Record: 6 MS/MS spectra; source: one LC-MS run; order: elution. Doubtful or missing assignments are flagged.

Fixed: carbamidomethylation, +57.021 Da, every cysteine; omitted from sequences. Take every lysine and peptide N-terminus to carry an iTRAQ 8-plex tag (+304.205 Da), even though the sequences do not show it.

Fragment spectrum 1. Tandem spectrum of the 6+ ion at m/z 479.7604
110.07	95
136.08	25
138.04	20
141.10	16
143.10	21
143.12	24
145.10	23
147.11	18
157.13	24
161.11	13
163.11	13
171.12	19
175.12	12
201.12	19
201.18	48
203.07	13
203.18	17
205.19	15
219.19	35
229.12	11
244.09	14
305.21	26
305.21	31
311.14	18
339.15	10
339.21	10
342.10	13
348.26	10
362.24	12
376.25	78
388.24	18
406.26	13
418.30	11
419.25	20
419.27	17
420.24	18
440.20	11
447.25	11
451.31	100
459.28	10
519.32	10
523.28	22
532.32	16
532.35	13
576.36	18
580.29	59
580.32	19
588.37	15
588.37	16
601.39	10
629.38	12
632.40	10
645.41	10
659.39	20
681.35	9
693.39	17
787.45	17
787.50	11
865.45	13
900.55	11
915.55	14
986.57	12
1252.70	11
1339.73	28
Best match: AM[Oxidation]GLSDQDIVALSGGHTLGAAHK [fairly high, 90%]
Monoisotopic mass: 2872.5327 Da
Fragment assignments: y1 at 451.31 | immonium H at 110.07 | b1 at 376.25 | b3 at 580.29 | tag ion at 305.21 | y11 at 1339.73 | b2 at 523.28 | b4 at 693.39 | y5 at 787.45 | y2 at 588.37 | y11(3+) at 447.25 | y10 at 1252.70 | y6 at 900.55 | a1 at 348.26

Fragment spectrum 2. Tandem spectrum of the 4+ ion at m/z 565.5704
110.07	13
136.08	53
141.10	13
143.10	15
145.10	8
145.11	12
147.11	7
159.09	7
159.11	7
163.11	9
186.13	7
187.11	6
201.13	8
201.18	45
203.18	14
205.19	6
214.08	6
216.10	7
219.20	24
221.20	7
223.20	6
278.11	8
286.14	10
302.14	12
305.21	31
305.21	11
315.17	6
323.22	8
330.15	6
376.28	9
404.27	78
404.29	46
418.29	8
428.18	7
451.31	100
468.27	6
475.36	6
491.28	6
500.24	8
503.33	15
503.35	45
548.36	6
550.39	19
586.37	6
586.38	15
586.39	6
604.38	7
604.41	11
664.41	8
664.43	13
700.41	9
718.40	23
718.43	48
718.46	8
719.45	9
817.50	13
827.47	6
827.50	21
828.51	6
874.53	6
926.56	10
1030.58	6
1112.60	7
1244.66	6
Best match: VVTNVGSSVDAVYNVK [high, 99%]
Monoisotopic mass: 2258.2732 Da | Species: Arachis hypogaea
Fragment assignments: y1 at 451.31 | b1 at 404.27 | immonium Y at 136.08 | b4 at 718.43 | b2 at 503.35 | y4 at 827.50 | y2 at 550.39 | b5 at 817.50 | y3 at 664.43 | tag ion at 305.21 | b3 at 604.41 | y5 at 926.56 | int. VDA at 286.14 | a1 at 376.28 | int. YN at 278.11 | int. TN at 216.10 | int. SV at 187.11 | b3-H2O at 586.39 | b10-H2O at 1244.66 | b6 at 874.53 | b8-H2O at 1030.58 | a2 at 475.36 | int. VTN at 315.17

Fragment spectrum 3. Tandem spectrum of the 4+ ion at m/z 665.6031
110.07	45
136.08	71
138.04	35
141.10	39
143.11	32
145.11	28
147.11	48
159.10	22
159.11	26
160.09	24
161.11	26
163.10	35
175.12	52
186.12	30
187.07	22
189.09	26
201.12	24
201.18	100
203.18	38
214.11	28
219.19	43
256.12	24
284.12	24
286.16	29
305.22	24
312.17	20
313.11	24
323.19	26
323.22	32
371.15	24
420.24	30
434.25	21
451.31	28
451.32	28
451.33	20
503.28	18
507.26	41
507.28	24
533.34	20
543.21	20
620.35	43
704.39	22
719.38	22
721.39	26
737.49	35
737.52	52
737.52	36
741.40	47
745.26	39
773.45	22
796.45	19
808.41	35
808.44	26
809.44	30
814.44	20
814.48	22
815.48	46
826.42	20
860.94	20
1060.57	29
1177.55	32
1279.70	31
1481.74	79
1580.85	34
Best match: KPGESGDSDVASLSTLFANR [fairly high, 90%]
Monoisotopic mass: 2658.4074 Da
Fragment assignments: b9 at 1481.74 | y1 at 175.12 | b1 at 737.52 | b9(2+) at 741.40 | y5 at 620.35 | y4 at 507.26 | b10 at 1580.85 | b7 at 1279.70 | y6 at 721.39 | y7 at 808.44 | int. PGE at 284.12 | b12-H2O(2+) at 860.94 | int. PGESGD at 543.21

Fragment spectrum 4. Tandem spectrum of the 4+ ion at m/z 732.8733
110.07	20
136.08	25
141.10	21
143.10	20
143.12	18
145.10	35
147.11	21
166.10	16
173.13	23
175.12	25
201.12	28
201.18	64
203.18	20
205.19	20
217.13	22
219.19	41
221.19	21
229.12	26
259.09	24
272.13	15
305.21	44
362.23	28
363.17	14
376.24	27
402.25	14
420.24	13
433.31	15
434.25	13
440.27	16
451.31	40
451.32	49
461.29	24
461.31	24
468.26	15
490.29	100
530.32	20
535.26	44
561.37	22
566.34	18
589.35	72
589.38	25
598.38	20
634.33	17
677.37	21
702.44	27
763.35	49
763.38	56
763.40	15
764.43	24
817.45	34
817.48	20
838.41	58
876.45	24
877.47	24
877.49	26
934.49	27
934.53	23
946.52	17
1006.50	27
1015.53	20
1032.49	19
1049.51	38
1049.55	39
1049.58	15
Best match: GVFDDVSLVLVGDHGMVGTCDK [low, 60%]
Fragment assignments: b5 at 838.41 | y1 at 451.32 | tag ion at 305.21 | b1 at 362.23 | b7-H2O at 1006.50 | b2 at 461.31 | immonium H at 110.07 | y2 at 566.34 | a2 at 433.31

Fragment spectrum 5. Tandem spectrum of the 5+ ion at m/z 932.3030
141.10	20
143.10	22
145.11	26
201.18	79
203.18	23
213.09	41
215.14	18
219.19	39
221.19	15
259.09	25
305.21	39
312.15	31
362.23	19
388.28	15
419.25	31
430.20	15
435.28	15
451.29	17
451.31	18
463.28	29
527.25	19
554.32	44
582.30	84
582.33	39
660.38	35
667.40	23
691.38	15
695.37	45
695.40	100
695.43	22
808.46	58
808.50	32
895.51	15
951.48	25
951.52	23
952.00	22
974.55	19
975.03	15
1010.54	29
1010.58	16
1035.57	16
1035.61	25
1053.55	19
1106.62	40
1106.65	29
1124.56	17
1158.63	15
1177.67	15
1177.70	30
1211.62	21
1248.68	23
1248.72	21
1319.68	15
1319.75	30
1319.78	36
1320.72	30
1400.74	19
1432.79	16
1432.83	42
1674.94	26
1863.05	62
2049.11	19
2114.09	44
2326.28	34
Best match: GGYIISDNSSGNKPDVILIGTGSELEIAAAAGEEIRK [low, 50%]; alternatively GGYIISDNSSGNKPDVILIGTGSELEIAAAAGEELRK [low, 50%]
Mass alone cannot separate the I and L versions.
Fragment assignments (first sequence): b4 at 695.40 | b15 at 2114.09 | a3 at 554.32 | y11 at 1432.83 | tag ion at 305.21 | b3 at 582.33 | y10(2+) at 660.38 | b17 at 2326.28 | b5 at 808.50 | b2 at 419.25 | y10 at 1319.75 | y7 at 1106.65 | b7 at 1010.54 | y13 at 1674.94 | y6 at 1035.61 | a4 at 667.40 | b13(2+) at 951.52 | y9 at 1248.72 | b9 at 1211.62 | b1 at 362.23 | y18(2+) at 1053.55 | y16(2+) at 974.55 | y17 at 2049.11 | y1 at 451.31 | y36(3+) at 1432.79 | y8 at 1177.67 | b6 at 895.51

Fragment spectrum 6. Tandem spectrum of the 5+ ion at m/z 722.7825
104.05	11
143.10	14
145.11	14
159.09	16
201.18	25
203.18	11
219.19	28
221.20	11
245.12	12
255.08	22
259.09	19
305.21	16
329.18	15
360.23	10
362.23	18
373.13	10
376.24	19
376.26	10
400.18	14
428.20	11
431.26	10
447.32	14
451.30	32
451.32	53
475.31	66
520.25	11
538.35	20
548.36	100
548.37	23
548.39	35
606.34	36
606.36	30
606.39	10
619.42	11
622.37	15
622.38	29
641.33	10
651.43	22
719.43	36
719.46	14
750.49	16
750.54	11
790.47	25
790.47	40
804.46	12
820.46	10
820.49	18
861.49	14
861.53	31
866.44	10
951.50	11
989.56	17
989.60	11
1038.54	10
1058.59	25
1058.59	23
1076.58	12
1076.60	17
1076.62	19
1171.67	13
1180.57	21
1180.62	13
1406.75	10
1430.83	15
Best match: AVMLAAQSIQLGLNDVVVAGGMESMSNAPK [fairly high, 90%]
Monoisotopic mass: 3608.9190 Da | Species: Arachis hypogaea
Fragment assignments: b2 at 475.31 | y1 at 451.32 | b5 at 790.47 | b4 at 719.43 | b6 at 861.53 | b3 at 606.36 | y2 at 548.37 | b8-H2O at 1058.59 | y5 at 820.49 | b7 at 989.56 | b8 at 1076.60 | b11 at 1430.83 | int. QSI at 329.18 | a2 at 447.32 | int. GLND at 400.18 | b9-H2O at 1171.67 | immonium M at 104.05 | y3 at 619.42 | b1 at 376.26 | y7 at 1038.54

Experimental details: The sample originates from Arachis hypogaea. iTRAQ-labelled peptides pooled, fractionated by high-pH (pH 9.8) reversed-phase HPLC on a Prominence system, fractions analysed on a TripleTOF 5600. Sample conditions: run type: fraction series; material: shell; extract: high-pH reversed-phase peptide fraction; itraq channels: mixed treatment conditions. Cleavage enzyme: trypsin. Data were collected on TripleTOF 5600.